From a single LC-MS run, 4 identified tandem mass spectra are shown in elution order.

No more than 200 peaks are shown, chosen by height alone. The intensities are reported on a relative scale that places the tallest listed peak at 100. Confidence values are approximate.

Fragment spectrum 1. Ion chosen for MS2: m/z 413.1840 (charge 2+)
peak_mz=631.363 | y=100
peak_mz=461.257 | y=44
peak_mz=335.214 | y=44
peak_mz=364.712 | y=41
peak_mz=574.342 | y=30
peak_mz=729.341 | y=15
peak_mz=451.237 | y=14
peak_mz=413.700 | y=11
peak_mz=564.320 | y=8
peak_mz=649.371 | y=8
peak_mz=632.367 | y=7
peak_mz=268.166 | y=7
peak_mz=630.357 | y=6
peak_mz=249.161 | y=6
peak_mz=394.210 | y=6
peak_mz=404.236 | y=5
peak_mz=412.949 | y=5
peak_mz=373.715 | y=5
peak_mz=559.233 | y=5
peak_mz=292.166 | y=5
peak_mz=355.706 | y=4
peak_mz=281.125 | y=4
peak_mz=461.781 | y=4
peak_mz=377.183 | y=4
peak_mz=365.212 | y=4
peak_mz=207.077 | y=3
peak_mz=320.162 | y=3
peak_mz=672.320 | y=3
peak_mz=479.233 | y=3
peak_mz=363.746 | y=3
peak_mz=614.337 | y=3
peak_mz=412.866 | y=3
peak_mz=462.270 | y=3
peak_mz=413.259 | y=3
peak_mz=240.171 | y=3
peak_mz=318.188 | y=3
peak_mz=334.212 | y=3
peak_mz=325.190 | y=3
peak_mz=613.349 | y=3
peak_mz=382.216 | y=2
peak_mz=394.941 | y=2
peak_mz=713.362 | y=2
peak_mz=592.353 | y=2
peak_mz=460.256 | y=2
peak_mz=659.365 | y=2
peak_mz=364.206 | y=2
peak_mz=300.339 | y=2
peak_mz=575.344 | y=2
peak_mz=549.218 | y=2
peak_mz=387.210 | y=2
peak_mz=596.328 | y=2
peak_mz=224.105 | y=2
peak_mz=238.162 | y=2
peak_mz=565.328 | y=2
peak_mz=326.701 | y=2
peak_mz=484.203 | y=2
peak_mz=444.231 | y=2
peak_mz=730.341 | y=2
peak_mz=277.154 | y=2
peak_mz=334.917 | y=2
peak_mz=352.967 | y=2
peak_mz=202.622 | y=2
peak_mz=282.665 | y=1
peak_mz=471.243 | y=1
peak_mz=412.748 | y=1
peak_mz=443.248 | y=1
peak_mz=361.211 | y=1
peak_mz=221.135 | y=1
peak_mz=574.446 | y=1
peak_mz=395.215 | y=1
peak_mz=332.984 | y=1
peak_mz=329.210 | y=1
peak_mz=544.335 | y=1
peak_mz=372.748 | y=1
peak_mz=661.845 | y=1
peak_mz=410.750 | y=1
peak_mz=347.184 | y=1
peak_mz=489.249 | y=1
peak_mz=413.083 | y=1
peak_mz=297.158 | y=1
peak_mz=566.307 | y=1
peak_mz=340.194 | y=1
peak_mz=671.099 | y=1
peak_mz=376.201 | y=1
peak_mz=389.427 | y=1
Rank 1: YLS(+79.97)GSGR(+6.02)
Assignment confidence: 0.90
Peak labels:
- 221.135: y2-NH3
- 238.162: y2
- 249.161: a2
- 277.154: b2
- 282.665: y6-H3PO4^2
- 325.190: y3
- 364.206: y4-H2O
- 382.216: y4
- 451.237: y5-H3PO4
- 549.218: y5
- 564.320: y6-H3PO4
- 565.328: y6-H3PO4 13C

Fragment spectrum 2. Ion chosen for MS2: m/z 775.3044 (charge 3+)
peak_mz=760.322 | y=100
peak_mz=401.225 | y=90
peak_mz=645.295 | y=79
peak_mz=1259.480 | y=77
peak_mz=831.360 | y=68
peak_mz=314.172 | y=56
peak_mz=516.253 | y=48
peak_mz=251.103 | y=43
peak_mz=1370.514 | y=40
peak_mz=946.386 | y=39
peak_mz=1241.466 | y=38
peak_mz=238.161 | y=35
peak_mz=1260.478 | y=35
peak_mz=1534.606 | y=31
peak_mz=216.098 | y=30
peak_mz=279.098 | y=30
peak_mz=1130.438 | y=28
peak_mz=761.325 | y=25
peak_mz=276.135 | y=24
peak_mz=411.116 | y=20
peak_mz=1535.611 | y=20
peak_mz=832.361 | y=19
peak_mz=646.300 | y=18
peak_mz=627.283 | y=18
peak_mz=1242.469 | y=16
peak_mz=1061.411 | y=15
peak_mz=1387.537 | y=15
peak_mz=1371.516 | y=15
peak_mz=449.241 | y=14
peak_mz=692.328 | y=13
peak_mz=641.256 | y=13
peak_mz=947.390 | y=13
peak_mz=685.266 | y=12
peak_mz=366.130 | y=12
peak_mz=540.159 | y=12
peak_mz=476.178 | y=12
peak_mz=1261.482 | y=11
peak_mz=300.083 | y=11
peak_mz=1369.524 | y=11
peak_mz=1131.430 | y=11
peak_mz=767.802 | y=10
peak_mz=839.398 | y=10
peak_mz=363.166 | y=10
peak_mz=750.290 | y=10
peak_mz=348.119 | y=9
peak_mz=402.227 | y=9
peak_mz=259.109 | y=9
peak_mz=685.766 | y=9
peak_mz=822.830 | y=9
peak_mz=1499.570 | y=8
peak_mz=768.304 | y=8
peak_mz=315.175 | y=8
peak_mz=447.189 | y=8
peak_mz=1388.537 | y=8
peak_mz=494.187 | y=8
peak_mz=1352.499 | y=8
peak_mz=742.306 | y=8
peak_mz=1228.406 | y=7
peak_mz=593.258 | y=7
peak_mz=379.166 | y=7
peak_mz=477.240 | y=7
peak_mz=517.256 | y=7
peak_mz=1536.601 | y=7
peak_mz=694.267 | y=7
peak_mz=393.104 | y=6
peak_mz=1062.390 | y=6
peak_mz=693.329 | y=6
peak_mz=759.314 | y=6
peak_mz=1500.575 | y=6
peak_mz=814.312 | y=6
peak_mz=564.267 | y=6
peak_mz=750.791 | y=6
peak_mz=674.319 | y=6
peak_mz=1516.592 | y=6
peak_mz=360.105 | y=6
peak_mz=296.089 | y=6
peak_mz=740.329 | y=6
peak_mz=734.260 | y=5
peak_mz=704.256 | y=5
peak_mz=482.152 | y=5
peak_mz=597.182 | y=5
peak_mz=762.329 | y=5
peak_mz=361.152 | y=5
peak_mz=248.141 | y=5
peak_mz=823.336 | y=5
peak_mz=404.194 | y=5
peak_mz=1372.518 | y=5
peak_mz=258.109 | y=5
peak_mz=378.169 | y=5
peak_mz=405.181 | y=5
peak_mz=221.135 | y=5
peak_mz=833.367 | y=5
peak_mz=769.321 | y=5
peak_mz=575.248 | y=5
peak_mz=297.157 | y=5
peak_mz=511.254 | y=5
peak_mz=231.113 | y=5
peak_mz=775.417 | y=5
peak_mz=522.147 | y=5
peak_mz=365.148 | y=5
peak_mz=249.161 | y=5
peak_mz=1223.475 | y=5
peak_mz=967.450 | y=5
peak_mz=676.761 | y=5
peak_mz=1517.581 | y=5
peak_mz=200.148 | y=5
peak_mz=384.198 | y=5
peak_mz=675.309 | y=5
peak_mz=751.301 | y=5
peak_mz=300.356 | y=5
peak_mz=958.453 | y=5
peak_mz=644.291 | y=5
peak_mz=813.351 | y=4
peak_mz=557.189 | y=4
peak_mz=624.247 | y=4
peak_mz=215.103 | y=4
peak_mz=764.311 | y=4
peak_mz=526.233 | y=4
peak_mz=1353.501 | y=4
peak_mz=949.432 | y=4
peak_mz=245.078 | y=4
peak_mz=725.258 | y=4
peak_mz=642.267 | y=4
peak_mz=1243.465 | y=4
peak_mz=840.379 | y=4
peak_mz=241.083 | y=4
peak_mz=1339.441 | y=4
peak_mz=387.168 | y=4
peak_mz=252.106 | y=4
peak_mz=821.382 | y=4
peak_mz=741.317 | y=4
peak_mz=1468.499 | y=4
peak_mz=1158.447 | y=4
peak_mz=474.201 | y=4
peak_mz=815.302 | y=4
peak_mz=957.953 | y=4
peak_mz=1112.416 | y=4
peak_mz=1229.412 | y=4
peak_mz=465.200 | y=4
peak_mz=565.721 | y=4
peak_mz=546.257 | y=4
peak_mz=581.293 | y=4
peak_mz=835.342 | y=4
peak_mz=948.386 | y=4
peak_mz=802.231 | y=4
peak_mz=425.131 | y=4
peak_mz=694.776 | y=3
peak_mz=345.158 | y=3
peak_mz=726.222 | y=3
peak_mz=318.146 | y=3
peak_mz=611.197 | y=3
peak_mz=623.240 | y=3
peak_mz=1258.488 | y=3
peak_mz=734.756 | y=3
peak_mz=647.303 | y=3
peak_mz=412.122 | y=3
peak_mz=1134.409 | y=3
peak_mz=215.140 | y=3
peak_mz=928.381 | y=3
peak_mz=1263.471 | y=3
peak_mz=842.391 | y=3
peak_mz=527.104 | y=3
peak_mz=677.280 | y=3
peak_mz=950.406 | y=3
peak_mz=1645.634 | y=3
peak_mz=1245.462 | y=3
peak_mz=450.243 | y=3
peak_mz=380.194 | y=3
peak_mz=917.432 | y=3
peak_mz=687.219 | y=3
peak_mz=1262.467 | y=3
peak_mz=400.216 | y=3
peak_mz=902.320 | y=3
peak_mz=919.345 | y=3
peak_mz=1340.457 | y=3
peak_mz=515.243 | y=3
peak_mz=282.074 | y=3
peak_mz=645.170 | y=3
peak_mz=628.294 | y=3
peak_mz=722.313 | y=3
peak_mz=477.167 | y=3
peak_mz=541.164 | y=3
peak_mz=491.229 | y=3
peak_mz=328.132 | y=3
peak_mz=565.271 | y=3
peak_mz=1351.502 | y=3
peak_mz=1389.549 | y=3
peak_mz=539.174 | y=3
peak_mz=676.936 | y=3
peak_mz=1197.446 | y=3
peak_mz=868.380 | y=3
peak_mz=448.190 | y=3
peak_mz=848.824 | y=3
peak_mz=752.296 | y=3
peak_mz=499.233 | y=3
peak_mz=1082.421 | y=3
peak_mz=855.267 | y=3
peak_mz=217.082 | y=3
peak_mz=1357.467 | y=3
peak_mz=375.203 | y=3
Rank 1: VVDYSQFQES(+79.97)DDADEDYGR(+6.02)
Assignment confidence: 0.99
Peak labels:
- 215.103: VD internal
- 216.098: SQ internal
- 217.082: DE-CO internal
- 221.135: y2-NH3
- 238.161: y2
- 245.078: DE internal
- 248.141: QF-CO internal
- 251.103: YS internal
- 252.106: YS internal 13C
- 258.109: QE internal
- 276.135: QF internal
- 279.098: DY internal
- 314.172: b3
- 315.175: b3 13C
- 345.158: SQF-H2O internal
- 348.119: DYS-H2O internal
- 360.105: DED internal
- 363.166: SQF internal
- 366.130: DYS internal
- 378.169: VDY internal
- 384.198: y3-NH3
- 387.168: FQE-H2O internal
- 401.225: y3
- 402.227: y3 13C
- 404.194: QFQ internal
- 405.181: FQE internal
- 449.241: a4
- 450.243: a4 13C
- 465.200: VDYS internal
- 477.240: b4
- 491.229: SQFQ internal
- 494.187: DYSQ internal
- 516.253: y4
- 517.256: y4 13C
- 526.233: YSQF internal
- 527.104: ES(+79.97)DD internal
- 546.257: b5-H2O
- 564.267: b5
- 565.271: b5 13C
- 565.721: y10-H3PO4^2
- 627.283: y5-H2O
- 645.295: y5
- 646.300: y5 13C
- 647.303: y5 13C2
- 674.319: b6-H2O
- 692.328: b6
- 693.329: b6 13C
- 694.267: y12-H3PO4^2
- 694.776: y12-H3PO4^2 13C
- 734.260: y12-H2O^2
- 734.756: y12-H2O^2 13C
- 742.306: y6-H2O
- 760.322: y6
- 761.325: y6 13C
- 762.329: y6 13C2
- 767.802: y13-H3PO4^2
- 768.304: y13-H3PO4^2 13C
- 813.351: y7-H2O
- 821.382: b7-H2O
- 831.360: y7
- 832.361: y7 13C
- 833.367: y7 13C2
- 839.398: b7
- 928.381: y8-H2O
- 946.386: y8
- 947.390: y8 13C
- 948.386: y8 13C2
- 967.450: b8
- 1061.411: y9
- 1130.438: y10-H3PO4
- 1228.406: y10
- 1229.412: y10 13C
- 1259.480: y11-H3PO4
- 1260.478: y11-H3PO4 13C
- 1261.482: y11-H3PO4 13C2
- 1339.441: y11-H2O
- 1357.467: y11
- 1387.537: y12-H3PO4
- 1388.537: y12-H3PO4 13C
- 1389.549: y12-H3PO4 13C2
- 1468.499: y12-NH3
- 1534.606: y13-H3PO4
- 1535.611: y13-H3PO4 13C

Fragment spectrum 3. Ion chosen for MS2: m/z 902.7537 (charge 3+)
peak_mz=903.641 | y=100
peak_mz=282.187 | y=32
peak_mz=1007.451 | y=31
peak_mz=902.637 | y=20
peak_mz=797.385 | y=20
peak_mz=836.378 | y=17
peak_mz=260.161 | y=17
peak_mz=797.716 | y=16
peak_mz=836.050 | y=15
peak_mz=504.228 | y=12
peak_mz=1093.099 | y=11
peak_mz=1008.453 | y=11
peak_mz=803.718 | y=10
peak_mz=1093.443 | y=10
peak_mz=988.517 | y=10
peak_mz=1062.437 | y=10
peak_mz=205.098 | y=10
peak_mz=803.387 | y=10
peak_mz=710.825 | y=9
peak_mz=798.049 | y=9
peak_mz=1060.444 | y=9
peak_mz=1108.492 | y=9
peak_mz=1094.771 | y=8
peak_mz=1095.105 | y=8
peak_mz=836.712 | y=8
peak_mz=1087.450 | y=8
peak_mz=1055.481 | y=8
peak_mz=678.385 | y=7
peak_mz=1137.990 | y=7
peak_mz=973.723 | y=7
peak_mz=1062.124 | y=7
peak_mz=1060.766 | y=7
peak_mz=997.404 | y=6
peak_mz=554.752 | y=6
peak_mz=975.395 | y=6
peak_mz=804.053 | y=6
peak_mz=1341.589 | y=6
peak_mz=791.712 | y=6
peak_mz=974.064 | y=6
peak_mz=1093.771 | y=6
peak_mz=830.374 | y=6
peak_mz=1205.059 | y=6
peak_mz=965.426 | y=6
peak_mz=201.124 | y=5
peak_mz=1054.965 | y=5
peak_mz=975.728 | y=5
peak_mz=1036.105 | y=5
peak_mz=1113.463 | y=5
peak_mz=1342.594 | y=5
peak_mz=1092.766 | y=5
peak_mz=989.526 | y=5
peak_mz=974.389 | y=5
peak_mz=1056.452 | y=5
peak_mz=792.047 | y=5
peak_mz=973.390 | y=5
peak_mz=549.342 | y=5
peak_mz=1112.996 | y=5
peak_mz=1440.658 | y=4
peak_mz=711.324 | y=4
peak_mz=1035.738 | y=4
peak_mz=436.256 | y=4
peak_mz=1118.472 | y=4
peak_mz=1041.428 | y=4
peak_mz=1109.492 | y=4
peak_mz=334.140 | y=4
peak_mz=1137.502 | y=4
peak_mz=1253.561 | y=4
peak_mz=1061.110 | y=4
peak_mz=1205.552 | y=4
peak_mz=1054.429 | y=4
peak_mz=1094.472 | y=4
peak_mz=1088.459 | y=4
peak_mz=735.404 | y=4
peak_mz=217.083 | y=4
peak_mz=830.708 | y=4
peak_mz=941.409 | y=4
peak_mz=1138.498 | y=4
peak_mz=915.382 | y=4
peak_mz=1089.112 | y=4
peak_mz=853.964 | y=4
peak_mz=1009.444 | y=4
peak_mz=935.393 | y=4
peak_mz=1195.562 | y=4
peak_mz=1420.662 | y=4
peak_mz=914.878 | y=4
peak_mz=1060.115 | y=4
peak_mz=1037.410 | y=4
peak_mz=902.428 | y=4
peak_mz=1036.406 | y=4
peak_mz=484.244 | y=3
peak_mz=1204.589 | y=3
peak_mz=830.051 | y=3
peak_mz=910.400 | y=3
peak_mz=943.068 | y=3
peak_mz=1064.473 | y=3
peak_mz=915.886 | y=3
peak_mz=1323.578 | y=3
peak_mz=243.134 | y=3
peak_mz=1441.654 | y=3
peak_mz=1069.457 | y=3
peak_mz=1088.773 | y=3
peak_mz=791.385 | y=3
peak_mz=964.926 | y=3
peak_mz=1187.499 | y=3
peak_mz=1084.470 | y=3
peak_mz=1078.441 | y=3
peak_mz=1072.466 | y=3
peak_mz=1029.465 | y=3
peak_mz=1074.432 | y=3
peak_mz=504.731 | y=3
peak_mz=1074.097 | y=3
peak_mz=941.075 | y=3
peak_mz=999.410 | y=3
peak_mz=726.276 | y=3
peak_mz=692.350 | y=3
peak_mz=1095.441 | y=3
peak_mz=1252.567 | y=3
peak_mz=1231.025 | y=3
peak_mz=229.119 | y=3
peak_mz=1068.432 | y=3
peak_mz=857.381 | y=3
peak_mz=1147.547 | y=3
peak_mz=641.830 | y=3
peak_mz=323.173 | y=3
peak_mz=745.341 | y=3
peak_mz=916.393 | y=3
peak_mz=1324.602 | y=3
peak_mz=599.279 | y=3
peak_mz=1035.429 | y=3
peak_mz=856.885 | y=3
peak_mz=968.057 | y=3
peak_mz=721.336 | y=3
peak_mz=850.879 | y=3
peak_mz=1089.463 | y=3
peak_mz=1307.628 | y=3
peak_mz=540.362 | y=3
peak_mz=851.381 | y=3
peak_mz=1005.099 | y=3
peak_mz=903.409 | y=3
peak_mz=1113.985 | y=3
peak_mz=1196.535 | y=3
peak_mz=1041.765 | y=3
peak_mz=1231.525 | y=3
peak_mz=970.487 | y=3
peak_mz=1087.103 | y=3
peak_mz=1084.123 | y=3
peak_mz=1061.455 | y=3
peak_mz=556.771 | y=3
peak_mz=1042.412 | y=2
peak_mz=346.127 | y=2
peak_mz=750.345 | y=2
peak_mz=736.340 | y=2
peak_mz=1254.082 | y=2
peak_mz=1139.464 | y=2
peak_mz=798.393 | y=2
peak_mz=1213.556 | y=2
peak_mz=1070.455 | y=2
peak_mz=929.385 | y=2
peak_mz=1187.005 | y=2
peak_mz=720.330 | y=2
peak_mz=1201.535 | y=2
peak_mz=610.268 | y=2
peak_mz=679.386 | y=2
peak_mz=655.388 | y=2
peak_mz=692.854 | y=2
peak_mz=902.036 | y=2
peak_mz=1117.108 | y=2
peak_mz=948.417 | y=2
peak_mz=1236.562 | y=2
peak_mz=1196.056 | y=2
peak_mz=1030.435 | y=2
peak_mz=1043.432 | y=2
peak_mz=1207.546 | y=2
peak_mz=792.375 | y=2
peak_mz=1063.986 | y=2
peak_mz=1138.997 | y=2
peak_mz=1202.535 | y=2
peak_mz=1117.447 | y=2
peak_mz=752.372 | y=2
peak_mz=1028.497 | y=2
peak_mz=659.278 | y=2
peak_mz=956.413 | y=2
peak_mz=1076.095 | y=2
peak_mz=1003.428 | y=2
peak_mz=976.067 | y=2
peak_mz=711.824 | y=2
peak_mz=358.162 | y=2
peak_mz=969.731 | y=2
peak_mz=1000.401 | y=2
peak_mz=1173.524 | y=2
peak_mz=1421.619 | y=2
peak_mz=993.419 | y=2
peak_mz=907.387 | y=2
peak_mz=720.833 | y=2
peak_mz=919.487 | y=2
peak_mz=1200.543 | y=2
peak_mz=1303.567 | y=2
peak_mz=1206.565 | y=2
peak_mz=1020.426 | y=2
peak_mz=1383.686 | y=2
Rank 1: SLPPQLLEGPSS(+79.97)PSQTPSSHDSDTR(+6.02)
Assignment confidence: 0.90
Could also be: SLPPQLLEGPS(+79.97)SPSQTPSSHDSDTR(+6.02) (0.05)
Peak labels (best match):
- 201.124: b2
- 282.187: y2
- 323.173: PPQ internal
- 436.256: LPPQ internal
- 484.244: y4
- 504.228: y9^2
- 504.731: y9^2 13C
- 549.342: PPQLL internal
- 554.752: y10^2
- 599.279: y5
- 610.268: y11-NH3^2
- 678.385: PPQLLE internal
- 679.386: PPQLLE internal 13C
- 710.825: y13^2
- 711.324: y13^2 13C
- 711.824: y13^2 13C2
- 736.340: y6
- 745.341: y14-H3PO4^2
- 836.050: y23^3
- 836.378: y23^3 13C
- 836.712: y23^3 13C2
- 910.400: y8
- 914.878: y17^2
- 915.382: y17^2 13C
- 915.886: y17^2 13C2
- 916.393: y17^2 13C3
- 1007.451: y9
- 1008.453: y9 13C
- 1108.492: y10
- 1109.492: y10 13C
- 1196.535: y22-NH3^2
- 1204.589: y23-H3PO4^2
- 1205.059: y22^2
- 1205.552: y22^2 13C
- 1236.562: y11
- 1253.561: y23^2
- 1323.578: y12
- 1420.662: y13

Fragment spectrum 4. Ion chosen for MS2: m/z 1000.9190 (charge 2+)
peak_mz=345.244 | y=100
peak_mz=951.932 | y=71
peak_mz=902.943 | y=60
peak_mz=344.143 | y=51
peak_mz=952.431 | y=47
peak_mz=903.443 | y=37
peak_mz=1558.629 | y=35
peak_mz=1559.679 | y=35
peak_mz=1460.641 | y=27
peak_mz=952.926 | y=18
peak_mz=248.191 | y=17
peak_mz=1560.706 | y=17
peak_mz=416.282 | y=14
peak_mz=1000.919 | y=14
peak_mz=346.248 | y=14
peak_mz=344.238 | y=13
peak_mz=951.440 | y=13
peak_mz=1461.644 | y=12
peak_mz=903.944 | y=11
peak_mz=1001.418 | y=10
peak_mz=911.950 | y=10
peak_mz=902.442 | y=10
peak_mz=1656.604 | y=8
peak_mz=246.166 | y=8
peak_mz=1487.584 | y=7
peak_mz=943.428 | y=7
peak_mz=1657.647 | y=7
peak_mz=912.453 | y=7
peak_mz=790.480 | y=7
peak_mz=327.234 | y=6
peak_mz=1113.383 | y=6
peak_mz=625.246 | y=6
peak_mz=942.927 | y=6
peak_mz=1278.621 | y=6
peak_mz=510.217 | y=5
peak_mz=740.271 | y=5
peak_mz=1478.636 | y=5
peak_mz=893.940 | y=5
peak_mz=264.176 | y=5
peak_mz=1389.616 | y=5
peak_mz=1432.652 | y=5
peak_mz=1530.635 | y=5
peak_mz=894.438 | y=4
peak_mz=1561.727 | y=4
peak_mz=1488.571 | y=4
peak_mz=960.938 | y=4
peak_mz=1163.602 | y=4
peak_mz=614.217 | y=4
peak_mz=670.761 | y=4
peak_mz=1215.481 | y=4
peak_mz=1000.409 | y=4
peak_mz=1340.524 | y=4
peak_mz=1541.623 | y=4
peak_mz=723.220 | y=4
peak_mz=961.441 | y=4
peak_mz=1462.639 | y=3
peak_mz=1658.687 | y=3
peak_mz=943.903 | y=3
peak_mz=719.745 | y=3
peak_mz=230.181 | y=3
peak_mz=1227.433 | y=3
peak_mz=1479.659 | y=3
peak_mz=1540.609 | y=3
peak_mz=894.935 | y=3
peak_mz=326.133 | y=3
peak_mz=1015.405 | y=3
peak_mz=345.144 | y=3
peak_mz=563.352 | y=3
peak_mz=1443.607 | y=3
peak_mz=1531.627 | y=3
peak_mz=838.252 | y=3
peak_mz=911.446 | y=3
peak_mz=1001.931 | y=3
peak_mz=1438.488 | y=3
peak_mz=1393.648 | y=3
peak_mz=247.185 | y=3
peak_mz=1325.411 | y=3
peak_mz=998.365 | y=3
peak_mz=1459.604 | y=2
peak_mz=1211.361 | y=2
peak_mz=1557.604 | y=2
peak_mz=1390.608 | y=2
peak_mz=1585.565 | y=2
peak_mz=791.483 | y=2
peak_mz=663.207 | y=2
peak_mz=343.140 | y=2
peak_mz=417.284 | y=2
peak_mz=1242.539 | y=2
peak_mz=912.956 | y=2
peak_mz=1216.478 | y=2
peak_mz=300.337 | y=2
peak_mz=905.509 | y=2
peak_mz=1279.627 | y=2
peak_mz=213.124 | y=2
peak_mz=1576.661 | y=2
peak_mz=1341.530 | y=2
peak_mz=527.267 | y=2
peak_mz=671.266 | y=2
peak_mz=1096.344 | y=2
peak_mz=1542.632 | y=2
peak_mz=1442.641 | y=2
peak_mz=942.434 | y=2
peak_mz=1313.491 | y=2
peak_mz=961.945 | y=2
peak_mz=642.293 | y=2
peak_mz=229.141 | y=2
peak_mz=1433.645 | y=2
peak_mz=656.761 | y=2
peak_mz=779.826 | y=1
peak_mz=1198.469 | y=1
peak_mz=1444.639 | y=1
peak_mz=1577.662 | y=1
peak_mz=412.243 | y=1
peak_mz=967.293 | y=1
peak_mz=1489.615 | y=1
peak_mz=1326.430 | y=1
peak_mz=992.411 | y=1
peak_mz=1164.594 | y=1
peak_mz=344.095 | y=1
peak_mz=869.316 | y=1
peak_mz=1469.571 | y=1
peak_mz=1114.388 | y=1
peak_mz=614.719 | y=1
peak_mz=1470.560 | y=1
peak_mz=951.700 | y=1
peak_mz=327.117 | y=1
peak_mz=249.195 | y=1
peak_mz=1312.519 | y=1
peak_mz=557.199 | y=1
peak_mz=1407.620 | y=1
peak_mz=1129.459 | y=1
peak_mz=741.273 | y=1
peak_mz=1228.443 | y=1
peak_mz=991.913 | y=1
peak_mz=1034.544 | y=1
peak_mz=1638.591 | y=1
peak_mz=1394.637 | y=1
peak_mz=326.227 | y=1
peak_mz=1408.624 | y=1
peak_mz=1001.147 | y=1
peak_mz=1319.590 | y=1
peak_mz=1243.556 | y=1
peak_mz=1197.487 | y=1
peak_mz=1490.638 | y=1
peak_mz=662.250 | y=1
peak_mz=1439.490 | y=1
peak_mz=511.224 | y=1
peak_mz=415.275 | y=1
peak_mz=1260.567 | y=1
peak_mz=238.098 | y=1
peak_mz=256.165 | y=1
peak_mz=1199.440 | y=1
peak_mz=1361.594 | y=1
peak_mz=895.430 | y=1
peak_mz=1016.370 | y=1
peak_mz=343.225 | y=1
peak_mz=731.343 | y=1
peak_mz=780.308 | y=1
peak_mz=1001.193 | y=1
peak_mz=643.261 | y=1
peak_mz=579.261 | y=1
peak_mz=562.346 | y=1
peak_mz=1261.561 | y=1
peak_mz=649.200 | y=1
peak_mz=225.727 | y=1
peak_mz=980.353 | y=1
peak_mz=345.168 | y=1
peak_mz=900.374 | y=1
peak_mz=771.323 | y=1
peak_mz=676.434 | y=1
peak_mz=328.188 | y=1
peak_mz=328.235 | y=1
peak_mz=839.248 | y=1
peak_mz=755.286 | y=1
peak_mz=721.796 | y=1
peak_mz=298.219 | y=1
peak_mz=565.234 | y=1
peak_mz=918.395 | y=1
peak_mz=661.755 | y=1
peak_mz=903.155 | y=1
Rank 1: R(+6.02)T(+79.97)PS(+79.97)DDEEDNLFAPPK(+4.03)
Assignment confidence: 0.99
Peak labels:
- 230.181: y2-H2O
- 246.166: b2-H3PO4
- 248.191: y2
- 249.195: y2 13C
- 326.133: b2-H2O
- 327.117: b2-NH3
- 327.234: y3-H2O
- 328.235: y3-H2O 13C
- 343.225: b3-H3PO4
- 344.143: b2
- 345.144: b2 13C
- 345.244: y3
- 346.248: y3 13C
- 416.282: y4
- 417.284: y4 13C
- 510.217: b4-H3PO4
- 511.224: b4-H3PO4 13C
- 557.199: b9-H3PO4^2
- 563.352: y5
- 614.217: b10-H3PO4^2
- 614.719: b10-H3PO4^2 13C
- 625.246: b5-H3PO4
- 663.207: b10^2
- 670.761: b11-H3PO4^2
- 671.266: b11-H3PO4^2 13C
- 676.434: y6
- 719.745: b11^2
- 723.220: b5
- 740.271: b6-H3PO4
- 741.273: b6-H3PO4 13C
- 779.826: b13-H3PO4^2
- 790.480: y7
- 791.483: y7 13C
- 838.252: b6
- 839.248: b6 13C
- 869.316: b7-H3PO4
- 905.509: y8
- 951.932: p-H3PO4^2
- 952.431: p-H3PO4^2 13C
- 952.926: p-H3PO4^2 13C2
- 967.293: b7
- 991.913: p-H2O^2
- 992.411: p-H2O^2 13C
- 998.365: b8-H3PO4
- 1000.919: p^2
- 1001.418: p^2 13C
- 1034.544: y9
- 1096.344: b8
- 1113.383: b9-H3PO4
- 1114.388: b9-H3PO4 13C
- 1163.602: y10
- 1211.361: b9
- 1227.433: b10-H3PO4
- 1228.443: b10-H3PO4 13C
- 1278.621: y11
- 1279.627: y11 13C
- 1325.411: b10
- 1340.524: b11-H3PO4
- 1341.530: b11-H3PO4 13C
- 1393.648: y12
- 1438.488: b11
- 1439.490: b11 13C
- 1487.584: b12-H3PO4
- 1558.629: b13-H3PO4
- 1585.565: b12
- 1638.591: b13-H2O
- 1656.604: b13

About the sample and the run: Sample: Homo sapiens. Recorded for this sample: strain: Jurkat (CD22BBz CAR clone) co-incubated with NALM6; material: cells; time: 15 min co-incubation; extract: phosphopeptides (TiO2 and Fe-NTA enrichment); fraction: high pH fraction 6. Enzyme used for proteolysis: trypsin. The peptide ions were fragmented by HCD; the mass spectrometer was Q Exactive HF-X.